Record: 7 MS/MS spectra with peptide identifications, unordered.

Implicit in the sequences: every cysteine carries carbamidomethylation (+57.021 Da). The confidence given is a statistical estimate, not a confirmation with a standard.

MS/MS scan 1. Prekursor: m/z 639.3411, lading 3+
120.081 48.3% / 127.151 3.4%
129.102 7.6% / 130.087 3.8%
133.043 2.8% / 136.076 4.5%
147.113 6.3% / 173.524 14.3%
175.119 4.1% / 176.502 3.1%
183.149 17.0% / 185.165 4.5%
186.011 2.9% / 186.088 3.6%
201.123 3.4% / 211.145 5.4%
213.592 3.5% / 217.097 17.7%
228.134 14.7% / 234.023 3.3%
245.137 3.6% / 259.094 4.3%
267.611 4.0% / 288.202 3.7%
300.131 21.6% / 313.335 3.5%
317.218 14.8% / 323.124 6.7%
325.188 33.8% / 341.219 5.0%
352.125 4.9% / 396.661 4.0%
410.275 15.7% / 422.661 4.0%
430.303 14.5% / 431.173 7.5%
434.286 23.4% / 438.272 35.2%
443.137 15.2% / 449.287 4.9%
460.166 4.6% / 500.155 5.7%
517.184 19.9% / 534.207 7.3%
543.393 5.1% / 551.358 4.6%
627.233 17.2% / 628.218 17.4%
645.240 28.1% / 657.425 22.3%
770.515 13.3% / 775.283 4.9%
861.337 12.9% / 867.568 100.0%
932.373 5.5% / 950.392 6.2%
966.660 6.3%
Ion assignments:
| m/z | ion |
|---|---|
| 147.113 | y1+ +K |
| 317.218 | y3+ +GL |
| 430.303 | y4+ +I |
| 543.393 | y5+ +L |
| 657.425 | y6+ +N |
| 770.515 | y7+ +L |
| 867.568 | y8+ +P |
| 434.286 | y8++ |
| 186.088 | b2+ +QG |
| 300.131 | b4+ +GG |
| 460.166 | b5+ +C |
| 517.184 | b6+ +G |
| 645.240 | b7+ +Q |
| 129.102 | y1-H2O+ |
| 130.087 | y1-NH3+ |
| 443.137 | b5-NH3+ |
| 500.155 | b6-NH3+ |
| 627.233 | b7-H2O+ |
| 628.218 | b7-NH3+ |
| 775.283 | b8-NH3+ |
| 861.337 | b9-H2O+ |
| 932.373 | b10-H2O+ |
| 183.149 | internal PL-CO |
| 211.145 | internal PL |
| 228.134 | internal LN |
| 325.188 | internal PLN |
| 341.219 | internal LNL |
| 438.272 | internal PLNL |
| 551.358 | internal PLNLI |
| 120.081 | imm. F |
| 133.043 | imm. C(cam) |
First choice: QGGGCGQFSAVPLNLIGLK
Reliability: 0.99
Molecular formula: C84H138N24O25S
Calculated mass: 1914.9986 Da
Matched intensity: 78%

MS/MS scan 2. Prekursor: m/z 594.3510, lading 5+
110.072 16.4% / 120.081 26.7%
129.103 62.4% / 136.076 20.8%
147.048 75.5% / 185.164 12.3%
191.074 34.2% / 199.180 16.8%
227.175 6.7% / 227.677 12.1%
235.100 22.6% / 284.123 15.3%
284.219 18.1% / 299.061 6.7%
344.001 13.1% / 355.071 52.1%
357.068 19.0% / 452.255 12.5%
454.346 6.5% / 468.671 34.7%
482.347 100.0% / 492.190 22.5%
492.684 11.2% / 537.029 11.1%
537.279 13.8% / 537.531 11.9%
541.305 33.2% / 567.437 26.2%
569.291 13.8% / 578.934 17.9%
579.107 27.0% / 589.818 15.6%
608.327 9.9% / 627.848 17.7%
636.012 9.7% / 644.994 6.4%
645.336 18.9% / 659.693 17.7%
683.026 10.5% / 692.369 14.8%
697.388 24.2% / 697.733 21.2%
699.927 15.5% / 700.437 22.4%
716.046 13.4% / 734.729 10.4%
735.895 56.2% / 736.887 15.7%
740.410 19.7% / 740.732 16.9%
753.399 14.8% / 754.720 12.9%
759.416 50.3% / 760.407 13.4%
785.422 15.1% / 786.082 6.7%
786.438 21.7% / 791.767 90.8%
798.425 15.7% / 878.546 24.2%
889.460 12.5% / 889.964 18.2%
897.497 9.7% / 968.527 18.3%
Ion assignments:
| m/z | ion |
|---|---|
| 569.291 | y5+ |
| 697.388 | y6+ +K |
| 798.425 | y7+ +T |
| 897.497 | y8+ +V |
| 968.527 | y9+ +A |
| 627.848 | y12++ +GTK |
| 692.369 | y13++ +E |
| 735.895 | y14++ +S |
| 785.422 | y15++ +V |
| 889.460 | y17++ +HA |
| 636.012 | y18+++ +K |
| 659.693 | y19+++ +A |
| 740.410 | y21+++ +EL |
| 759.416 | y22+++ +G |
| 791.767 | y23+++ +P |
| 482.347 | b4+ |
| 878.546 | b8+ |
| 699.927 | b13++ |
| 129.103 | y1-H2O+ |
| 454.346 | a4+ |
| 284.123 | internal PGE |
| 110.072 | imm. H |
| 136.076 | imm. Y |
| 889.964 | y17++ isotope |
First choice: VRLLLPGELAKHAVSEGTKAVTKYTSAK
Reliability: 0.90
Molecular formula: C133H227N37O39
Calculated mass: 2966.6917 Da
Matched intensity: 46%

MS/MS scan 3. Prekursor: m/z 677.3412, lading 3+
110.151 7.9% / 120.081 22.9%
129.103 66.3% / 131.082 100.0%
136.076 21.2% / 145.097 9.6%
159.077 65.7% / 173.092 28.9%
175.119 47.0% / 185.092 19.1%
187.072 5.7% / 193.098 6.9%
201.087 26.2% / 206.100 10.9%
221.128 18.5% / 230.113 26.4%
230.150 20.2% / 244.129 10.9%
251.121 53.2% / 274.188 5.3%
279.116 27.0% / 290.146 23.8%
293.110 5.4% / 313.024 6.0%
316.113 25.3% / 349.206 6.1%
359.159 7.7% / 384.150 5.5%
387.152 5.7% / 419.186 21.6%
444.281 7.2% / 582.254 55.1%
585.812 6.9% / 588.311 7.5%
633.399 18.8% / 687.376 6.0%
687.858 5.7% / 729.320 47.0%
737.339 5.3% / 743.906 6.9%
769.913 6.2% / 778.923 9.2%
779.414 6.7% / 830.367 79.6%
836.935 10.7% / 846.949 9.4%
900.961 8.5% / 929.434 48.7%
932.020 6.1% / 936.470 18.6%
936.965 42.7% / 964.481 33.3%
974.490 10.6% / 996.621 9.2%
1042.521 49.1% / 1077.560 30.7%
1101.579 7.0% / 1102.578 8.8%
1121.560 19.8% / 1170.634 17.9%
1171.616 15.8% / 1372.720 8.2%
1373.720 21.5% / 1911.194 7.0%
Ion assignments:
| m/z | ion |
|---|---|
| 175.119 | y1+ +R |
| 290.146 | y2+ +D |
| 419.186 | y3+ +E |
| 582.254 | y4+ +Y |
| 729.320 | y5+ +F |
| 830.367 | y6+ +T |
| 929.434 | y7+ +V |
| 1042.521 | y8+ +L |
| 1170.634 | y9+ +K |
| 585.812 | y9++ |
| 1372.720 | y11+ +TT |
| 778.923 | y13++ +AL |
| 900.961 | y15++ +ED |
| 936.470 | y16++ +A |
| 159.077 | b2+ +SA |
| 230.113 | b3+ +A |
| 359.159 | b4+ +E |
| 1101.579 | b11+ |
| 769.913 | y13-H2O++ |
| 131.082 | a2+ |
| 173.092 | internal AE-CO |
| 187.072 | internal DA |
| 201.087 | internal AE |
| 230.150 | internal TK |
| 316.113 | internal AED |
| 387.152 | internal AAED |
| 444.281 | internal LTTK |
| 120.081 | imm. F |
| 136.076 | imm. Y |
| 1102.578 | b11+ isotope |
First choice: SAAEDALTTKLVTFYEDR
Reliability: 0.99
Molecular formula: C89H140N22O32
Calculated mass: 2029.0004 Da
Matched intensity: 61%

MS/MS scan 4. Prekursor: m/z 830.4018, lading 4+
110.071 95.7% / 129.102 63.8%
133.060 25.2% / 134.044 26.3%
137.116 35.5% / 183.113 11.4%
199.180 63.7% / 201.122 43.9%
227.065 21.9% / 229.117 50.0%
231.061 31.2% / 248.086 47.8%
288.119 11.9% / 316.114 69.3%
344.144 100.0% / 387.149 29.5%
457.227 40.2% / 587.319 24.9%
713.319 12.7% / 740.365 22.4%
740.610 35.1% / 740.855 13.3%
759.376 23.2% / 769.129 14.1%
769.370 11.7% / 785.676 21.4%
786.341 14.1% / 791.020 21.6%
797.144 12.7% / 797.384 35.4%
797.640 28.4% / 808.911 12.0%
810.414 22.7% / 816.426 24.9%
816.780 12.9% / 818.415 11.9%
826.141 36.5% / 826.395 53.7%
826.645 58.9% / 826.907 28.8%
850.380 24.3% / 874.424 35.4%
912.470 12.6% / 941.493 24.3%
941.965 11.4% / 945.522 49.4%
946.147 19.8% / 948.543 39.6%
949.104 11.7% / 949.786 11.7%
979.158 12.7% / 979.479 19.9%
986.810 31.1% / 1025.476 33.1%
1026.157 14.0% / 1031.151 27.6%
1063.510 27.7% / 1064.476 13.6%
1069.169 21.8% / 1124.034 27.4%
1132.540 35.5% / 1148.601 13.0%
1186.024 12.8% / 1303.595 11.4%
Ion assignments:
| m/z | ion |
|---|---|
| 134.044 | y1+ +D |
| 248.086 | y2+ +N |
| 713.319 | y7+ |
| 786.341 | y15++ |
| 850.380 | y16++ +K |
| 1186.024 | y22++ |
| 791.020 | y22+++ |
| 1069.169 | y29+++ |
| 229.117 | b2+ +ID |
| 344.144 | b3+ +D |
| 457.227 | b4+ +L |
| 948.543 | b8+ |
| 810.414 | b14++ |
| 986.810 | b27+++ |
| 231.061 | y2-NH3+ |
| 201.122 | a2+ |
| 826.141 | prec-NH3++++ |
| 316.114 | internal EDA |
| 110.071 | imm. H |
| 826.395 | prec-NH3++++ isotope |
| 826.645 | prec-NH3++++ 2nd isotope |
First choice: IDDLIKLHPESKDDKHGSYEDAVHSGALND
Reliability: 0.90
Molecular formula: C142H220N40O52
Calculated mass: 3317.5800 Da
Matched intensity: 46%

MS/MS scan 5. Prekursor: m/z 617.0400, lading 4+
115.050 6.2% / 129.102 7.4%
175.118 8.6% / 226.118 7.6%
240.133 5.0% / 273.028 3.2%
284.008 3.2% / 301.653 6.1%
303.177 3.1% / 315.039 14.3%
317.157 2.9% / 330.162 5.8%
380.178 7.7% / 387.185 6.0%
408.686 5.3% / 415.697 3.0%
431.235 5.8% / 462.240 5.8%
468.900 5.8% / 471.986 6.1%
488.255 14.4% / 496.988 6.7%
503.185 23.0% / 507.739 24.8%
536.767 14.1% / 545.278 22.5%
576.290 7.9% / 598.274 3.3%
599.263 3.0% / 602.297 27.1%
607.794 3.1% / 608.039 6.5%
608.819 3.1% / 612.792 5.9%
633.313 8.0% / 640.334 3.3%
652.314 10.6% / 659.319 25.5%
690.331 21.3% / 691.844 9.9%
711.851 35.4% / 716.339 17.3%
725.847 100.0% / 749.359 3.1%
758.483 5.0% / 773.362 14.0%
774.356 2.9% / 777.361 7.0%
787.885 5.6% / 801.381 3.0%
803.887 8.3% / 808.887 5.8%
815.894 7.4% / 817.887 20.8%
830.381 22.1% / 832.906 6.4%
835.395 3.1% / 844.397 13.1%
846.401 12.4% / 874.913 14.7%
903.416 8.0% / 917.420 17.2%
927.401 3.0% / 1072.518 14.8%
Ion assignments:
| m/z | ion |
|---|---|
| 175.118 | y1+ +R |
| 303.177 | y2+ +Q |
| 431.235 | y3+ +Q |
| 488.255 | y4+ +G |
| 545.278 | y5+ +G |
| 602.297 | y6+ +G |
| 301.653 | y6++ |
| 659.319 | y7+ +G |
| 330.162 | y7++ |
| 716.339 | y8+ +G |
| 773.362 | y9+ +G |
| 387.185 | y9++ |
| 830.381 | y10+ +G |
| 415.697 | y10++ |
| 917.420 | y11+ +S |
| 507.739 | y12++ +P |
First choice: GRGGYGGGGSGGGGRGGFPSGGGGGGGQQR
Reliability: 0.90
Molecular formula: C97H149N41O36
Calculated mass: 2464.1089 Da
Matched intensity: 31%

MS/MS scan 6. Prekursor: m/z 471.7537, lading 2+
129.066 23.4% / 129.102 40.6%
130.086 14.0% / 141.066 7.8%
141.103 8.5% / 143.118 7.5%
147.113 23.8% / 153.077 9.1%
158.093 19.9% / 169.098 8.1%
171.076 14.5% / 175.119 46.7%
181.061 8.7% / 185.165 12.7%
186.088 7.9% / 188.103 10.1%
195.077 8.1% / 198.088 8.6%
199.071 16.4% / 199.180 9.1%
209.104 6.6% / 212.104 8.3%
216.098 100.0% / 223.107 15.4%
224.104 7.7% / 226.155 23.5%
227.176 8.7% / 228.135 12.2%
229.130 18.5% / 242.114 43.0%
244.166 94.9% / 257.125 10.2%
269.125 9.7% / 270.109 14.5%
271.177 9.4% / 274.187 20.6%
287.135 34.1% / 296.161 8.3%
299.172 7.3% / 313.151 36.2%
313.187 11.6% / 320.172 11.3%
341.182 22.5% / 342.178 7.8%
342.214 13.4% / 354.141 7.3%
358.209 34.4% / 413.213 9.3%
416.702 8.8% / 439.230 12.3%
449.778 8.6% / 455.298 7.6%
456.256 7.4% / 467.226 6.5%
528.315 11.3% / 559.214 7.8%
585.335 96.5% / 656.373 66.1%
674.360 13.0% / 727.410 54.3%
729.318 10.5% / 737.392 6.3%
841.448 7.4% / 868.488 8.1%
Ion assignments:
| m/z | ion |
|---|---|
| 147.113 | y1+ +K |
| 244.166 | y2+ +P |
| 358.209 | y3+ +N |
| 528.315 | y5+ +GL |
| 585.335 | y6+ +G |
| 656.373 | y7+ +A |
| 727.410 | y8+ +A |
| 841.448 | y9+ +N |
| 216.098 | b2+ +TN |
| 287.135 | b3+ +A |
| 129.102 | y1-H2O+ |
| 130.086 | y1-NH3+ |
| 226.155 | y2-H2O+ |
| 341.182 | y3-NH3+ |
| 198.088 | b2-H2O+ |
| 199.071 | b2-NH3+ |
| 269.125 | b3-H2O+ |
| 270.109 | b3-NH3+ |
| 188.103 | a2+ |
| 129.066 | internal AG |
| 158.093 | internal NA-CO |
| 186.088 | internal NA |
| 212.104 | internal NP |
| 228.135 | internal LN |
| 257.125 | internal NAA |
| 299.172 | internal AGGL |
| 342.178 | internal GGLN |
First choice: TNAAGGLNPK
Reliability: 0.99
Molecular formula: C39H67N13O14
Calculated mass: 941.4930 Da
Matched intensity: 63%

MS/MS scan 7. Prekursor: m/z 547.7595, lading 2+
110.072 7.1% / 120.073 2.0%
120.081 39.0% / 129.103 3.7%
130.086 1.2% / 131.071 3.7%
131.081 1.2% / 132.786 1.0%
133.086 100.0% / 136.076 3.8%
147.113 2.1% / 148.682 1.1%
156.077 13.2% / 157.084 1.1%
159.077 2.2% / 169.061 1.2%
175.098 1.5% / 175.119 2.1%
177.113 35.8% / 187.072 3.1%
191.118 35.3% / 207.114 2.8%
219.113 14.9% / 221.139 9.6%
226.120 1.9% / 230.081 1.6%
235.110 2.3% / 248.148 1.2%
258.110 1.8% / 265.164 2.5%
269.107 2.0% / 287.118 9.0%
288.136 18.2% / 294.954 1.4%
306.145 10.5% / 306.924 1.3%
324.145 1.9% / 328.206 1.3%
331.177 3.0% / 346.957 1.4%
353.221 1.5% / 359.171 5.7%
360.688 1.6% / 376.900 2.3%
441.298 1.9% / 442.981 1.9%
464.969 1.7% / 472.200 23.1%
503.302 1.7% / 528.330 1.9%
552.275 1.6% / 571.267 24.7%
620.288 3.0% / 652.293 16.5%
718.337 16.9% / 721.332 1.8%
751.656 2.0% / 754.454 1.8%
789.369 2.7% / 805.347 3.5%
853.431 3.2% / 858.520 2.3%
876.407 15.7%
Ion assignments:
| m/z | ion |
|---|---|
| 156.077 | y1+ +H |
| 287.118 | y2+ +M |
| 472.200 | y4+ +GQ |
| 571.267 | y5+ +V |
| 718.337 | y6+ +F |
| 789.369 | y7+ +A |
| 876.407 | y8+ +S |
| 219.113 | b2+ +AF |
| 306.145 | b3+ +S |
| 269.107 | y2-H2O+ |
| 288.136 | b3-H2O+ |
| 359.171 | b4-H2O+ |
| 191.118 | a2+ |
| 131.081 | internal SA-CO |
| 159.077 | internal SA |
| 207.114 | internal FS-CO |
| 235.110 | internal FS |
| 110.072 | imm. H |
| 120.081 | imm. F |
First choice: AFSAFVGQMH
Reliability: 0.99
Molecular formula: C50H71N13O13S
Calculated mass: 1093.5015 Da
Matched intensity: 50%

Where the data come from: The sample was sourced from Homo sapiens. The peptide ions were fragmented by HCD.